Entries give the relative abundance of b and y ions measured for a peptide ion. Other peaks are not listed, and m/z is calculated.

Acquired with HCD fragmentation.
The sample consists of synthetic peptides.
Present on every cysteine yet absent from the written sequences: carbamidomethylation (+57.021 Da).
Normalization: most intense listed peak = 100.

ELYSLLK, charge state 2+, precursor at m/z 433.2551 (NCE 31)
147.113, 44 "y1"
243.134, 9 "b2"
260.197, 51 "y2"
312.192, 20 "y5++"
373.281, 23 "y3"
460.313, 100 "y4"
623.376, 91 "y5"
736.460, 4 "y6"

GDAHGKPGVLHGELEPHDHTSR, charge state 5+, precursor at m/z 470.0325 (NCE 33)
173.056, 10 "b2"
175.119, 11 "y1"
244.093, 3 "b3"
250.632, 14 "y4++"
262.151, 5 "y2"
283.638, 3 "b6++"
283.804, 4 "y7+++"
308.146, 13 "y5++"
357.189, 10 "b11+++"
363.199, 22 "y3"
376.197, 4 "b12+++"
376.675, 31 "y6++"
381.152, 13 "b4"
410.209, 8 "b9++"
419.211, 13 "b13+++"
425.202, 100 "y7++"
438.173, 6 "b5"
466.751, 9 "b10++"
472.220, 23 "y12+++"
489.723, 3 "y8++"
499.920, 3 "b15+++"
500.258, 50 "y4"
509.915, 6 "y13+++"
535.281, 11 "b11++"
542.938, 3 "y14+++"
546.265, 10 "y9++"
561.945, 15 "y15+++"
563.791, 5 "b12++"
566.268, 16 "b6"
594.296, 33 "y16+++"
610.786, 5 "y10++"
615.284, 34 "y5"
616.299, 11 "b18+++"
628.313, 22 "b13++"
639.297, 26 "y11++"
684.855, 6 "b14++"
707.827, 15 "y12++"
749.376, 7 "b15++"
752.343, 8 "y6"
764.369, 4 "y13++"
849.396, 24 "y7"
932.495, 11 "b10"
1277.587, 2 "y11"

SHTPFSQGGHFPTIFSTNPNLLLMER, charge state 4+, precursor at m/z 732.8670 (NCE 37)
175.119, 31 "y1"
212.103, 33 "b4++"
225.098, 100 "b2"
304.162, 9 "y2"
326.146, 67 "b3"
435.202, 20 "y3"
493.279, 10 "y8++"
548.286, 49 "y4"
592.268, 17 "b11++"
661.370, 42 "y5"
691.318, 26 "b13++"
747.860, 15 "b14++"
774.454, 28 "y6"
888.497, 32 "y7"
985.550, 69 "y8"
1183.528, 10 "b11"

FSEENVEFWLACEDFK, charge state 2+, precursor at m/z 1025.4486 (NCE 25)
409.208, 13 "y3"
493.193, 20 "b4"
538.251, 19 "y4"
607.236, 17 "b5"
698.281, 37 "y5"
706.304, 36 "b6"
769.319, 61 "y6"
835.347, 15 "b7"
882.403, 39 "y7"
1068.482, 74 "y8"
1215.550, 54 "y9"
1344.593, 100 "y10"
1557.704, 16 "y12"

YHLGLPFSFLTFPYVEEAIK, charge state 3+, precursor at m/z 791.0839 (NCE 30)
147.113, 5 "y1"
414.214, 7 "b3"
458.240, 4 "b8++"
460.277, 6 "y4"
474.755, 37 "y8++"
548.290, 12 "y9++"
584.319, 6 "b5"
589.319, 5 "y5"
638.840, 5 "b11++"
688.388, 6 "y6"
828.440, 5 "b7"
851.451, 14 "y7"
915.472, 5 "b8"
948.504, 100 "y8"
1062.541, 16 "b9"
1095.572, 20 "y9"
1175.625, 9 "b10"
1196.620, 20 "y10"
1423.741, 8 "b12"

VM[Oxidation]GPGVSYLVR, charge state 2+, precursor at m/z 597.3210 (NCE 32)
175.119, 7 "y1"
247.111, 15 "b2"
274.187, 2 "y2"
304.133, 7 "b3"
387.271, 2 "y3"
445.758, 15 "y8++"
458.207, 3 "b5"
474.269, 4 "y9++"
547.787, 6 "y10++"
550.335, 4 "y4"
557.275, 1 "b6"
637.367, 28 "y5"
644.307, 1 "b7"
736.435, 5 "y6"
793.457, 9 "y7"
890.509, 23 "y8"
920.455, 1 "b9"
947.531, 100 "y9"
1094.566, 2 "y10"

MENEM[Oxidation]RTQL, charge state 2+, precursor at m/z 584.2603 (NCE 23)
132.102, 4 "y1"
260.160, 12 "y2"
261.090, 66 "b2"
361.208, 4 "y3"
375.133, 14 "b3"
454.219, 26 "y7++"
504.176, 12 "b4"
517.309, 14 "y4"
518.713, 87 "b8++"
651.211, 4 "b5"
664.345, 27 "y5"
793.387, 25 "y6"
807.312, 8 "b6"
907.430, 100 "y7"
1036.473, 27 "y8"

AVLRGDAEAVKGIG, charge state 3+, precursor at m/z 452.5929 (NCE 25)
171.113, 21 "b2"
189.123, 1 "y2"
220.653, 1 "b4++"
237.158, 1 "y5++"
246.145, 1 "y3"
272.676, 6 "y6++"
284.197, 1 "b3"
306.677, 2 "b6++"
337.198, 1 "y7++"
342.195, 2 "b7++"
372.716, 1 "y8++"
374.240, 13 "y4"
406.717, 8 "b8++"
440.298, 1 "b4"
442.235, 5 "b9++"
473.308, 19 "y5"
491.769, 1 "b10++"
497.319, 1 "b5"
536.791, 7 "y11++"
544.345, 28 "y6"
555.817, 8 "b11++"
584.328, 24 "b12++"
593.333, 100 "y12++"
612.346, 9 "b6"
640.870, 5 "b13++"
642.867, 9 "y13++"
673.388, 4 "y7"
683.383, 20 "b7"
744.425, 1 "y8"
812.426, 18 "b8"
883.463, 3 "b9"
916.473, 1 "y10"
982.532, 2 "b10"

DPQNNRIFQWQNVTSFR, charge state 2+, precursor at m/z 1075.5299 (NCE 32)
175.119, 3 "y1"
213.087, 1 "b2"
322.187, 1 "y2"
341.146, 1 "b3"
409.219, 1 "y3"
493.246, 1 "b8++"
510.267, 1 "y4"
609.336, 1 "y5"
656.825, 1 "y10++"
714.344, 1 "b11++"
723.378, 1 "y6"
771.366, 1 "b12++"
791.418, 1 "y12++"
820.900, 1 "b13++"
848.439, 1 "y13++"
851.437, 1 "y7"
905.461, 1 "y14++"
969.490, 1 "y15++"
985.485, 1 "b8"
1018.016, 100 "y16++"
1037.516, 1 "y8"
1113.544, 1 "b9"
1165.575, 1 "y9"
1299.623, 1 "b10"
1312.643, 2 "y10"
1425.727, 1 "y11"
1975.941, 1 "b16"

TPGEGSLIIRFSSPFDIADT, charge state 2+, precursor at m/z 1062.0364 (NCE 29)
120.066, 2 "y1"
199.108, 7 "b2"
235.092, 5 "y2"
256.129, 6 "b3"
306.130, 3 "y3"
385.172, 15 "b4"
419.214, 2 "y4"
442.193, 3 "b5"
529.225, 4 "b6"
534.241, 2 "y5"
629.843, 1 "b12++"
642.309, 8 "b7"
673.359, 3 "b13++"
721.886, 2 "b14++"
755.393, 11 "b8"
778.362, 18 "y7"
795.420, 5 "b15++"
852.933, 100 "b16++"
865.394, 6 "y8"
868.477, 6 "b9"
909.475, 26 "b17++"
944.994, 12 "b18++"
962.986, 1 "y18++"
1002.507, 25 "b19++"
1011.513, 9 "y19++"
1024.579, 8 "b10"
1171.647, 7 "b11"
1255.595, 11 "y11"
1258.679, 13 "b12"
1345.711, 30 "b13"
1368.679, 12 "y12"
1481.763, 9 "y13"
1589.832, 6 "b15"
1594.848, 4 "y14"
1681.880, 3 "y15"
1704.859, 9 "b16"
1738.901, 5 "y16"
1817.943, 2 "b17"
1867.944, 1 "y17"
1888.980, 1 "b18"
1924.965, 3 "y18"

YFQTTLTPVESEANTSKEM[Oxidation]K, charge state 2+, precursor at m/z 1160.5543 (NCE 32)
294.148, 11 "y2"
311.139, 28 "b2"
439.198, 31 "b3"
540.245, 19 "b4"
551.286, 8 "y4"
638.318, 13 "y5"
641.293, 19 "b5"
733.346, 12 "y13++"
739.365, 13 "y6"
853.408, 11 "y7"
855.425, 10 "b7"
924.445, 12 "y8"
1053.488, 7 "y9"
1140.520, 18 "y10"
1269.563, 17 "y11"
1465.684, 100 "y13"
1566.732, 44 "y14"
1679.816, 9 "y15"

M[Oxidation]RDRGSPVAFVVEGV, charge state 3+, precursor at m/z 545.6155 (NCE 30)
118.086, 23 "y1"
175.108, 38 "y2"
304.150, 7 "y3"
403.219, 1 "y4"
419.171, 2 "b3"
458.227, 2 "b8++"
493.745, 10 "b9++"
567.280, 46 "b10++"
616.814, 100 "b11++"
666.348, 83 "b12++"
666.351, 83 "y13++"
730.869, 73 "b13++"
759.380, 40 "b14++"

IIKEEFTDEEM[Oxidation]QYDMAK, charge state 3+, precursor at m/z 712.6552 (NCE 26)
147.113, 44 "y1"
218.150, 31 "y2"
227.175, 38 "b2"
349.190, 23 "y3"
451.691, 40 "y7++"
464.217, 24 "y4"
484.313, 12 "b4"
488.753, 11 "b8++"
553.274, 12 "b9++"
580.734, 12 "y9++"
613.356, 21 "b5"
617.796, 15 "b10++"
627.281, 37 "y5"
691.313, 33 "b11++"
755.339, 32 "y6"
755.343, 32 "b12++"
760.424, 32 "b6"
902.375, 100 "y7"
955.395, 25 "y15++"
976.499, 31 "b8"
1031.417, 34 "y8"
1105.541, 24 "b9"
1160.460, 10 "y9"
1234.584, 30 "b10"
1275.487, 14 "y10"

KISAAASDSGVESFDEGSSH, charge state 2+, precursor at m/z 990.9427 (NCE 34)
156.077, 100 "y1"
242.186, 14 "b2"
243.109, 45 "y2"
329.218, 11 "b3"
330.141, 18 "y3"
387.162, 47 "y4"
400.255, 12 "b4"
471.293, 15 "b5"
516.205, 38 "y5"
542.330, 15 "b6"
629.362, 6 "b7"
631.232, 32 "y6"
744.389, 14 "b8"
778.300, 18 "y7"
791.319, 2 "y16++"
831.421, 4 "b9"
865.332, 32 "y8"
888.442, 5 "b10"
987.511, 8 "b11"
994.375, 22 "y9"
1093.443, 5 "y10"
1116.553, 8 "b12"
1150.465, 11 "y11"
1203.585, 3 "b13"
1237.497, 16 "y12"
1350.654, 2 "b14"
1352.524, 5 "y13"
1439.556, 8 "y14"
1465.681, 2 "b15"
1510.593, 3 "y15"